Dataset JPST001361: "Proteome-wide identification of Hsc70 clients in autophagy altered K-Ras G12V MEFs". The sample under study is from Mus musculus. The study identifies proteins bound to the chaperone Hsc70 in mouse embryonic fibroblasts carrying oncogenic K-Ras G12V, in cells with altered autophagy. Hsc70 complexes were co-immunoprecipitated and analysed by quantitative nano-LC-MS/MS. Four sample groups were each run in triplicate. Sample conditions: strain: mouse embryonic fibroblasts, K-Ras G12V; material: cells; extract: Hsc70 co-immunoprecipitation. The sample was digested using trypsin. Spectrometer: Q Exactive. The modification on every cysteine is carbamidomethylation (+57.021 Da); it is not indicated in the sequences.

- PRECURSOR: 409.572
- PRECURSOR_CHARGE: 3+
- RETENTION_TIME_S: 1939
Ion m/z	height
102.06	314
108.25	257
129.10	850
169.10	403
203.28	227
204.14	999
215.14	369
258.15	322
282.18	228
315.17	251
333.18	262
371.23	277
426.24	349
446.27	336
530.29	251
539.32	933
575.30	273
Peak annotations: 204.14 -> y(2) | 333.18 -> y(3) | 446.27 -> y(4) | 575.30 -> y(5) | 258.15 -> b(2) | 426.24 -> b(4) | 539.32 -> b(5) | 129.10 -> y(1)-H2O | 315.17 -> y(3)-H2O | 169.10 -> b(3)-H2O²⁺ | 282.18 -> int(PAL) | 102.06 -> imm(E)
Proposed peptide: KEPALLELEGK [99%]
Formula: C55H95N13O18; Theoretical neutral mass: 1225.6918 Da; Matched intensity: 80%; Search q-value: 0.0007; Residues the ladder does not order: K1-E2, P3-A4, G10-K11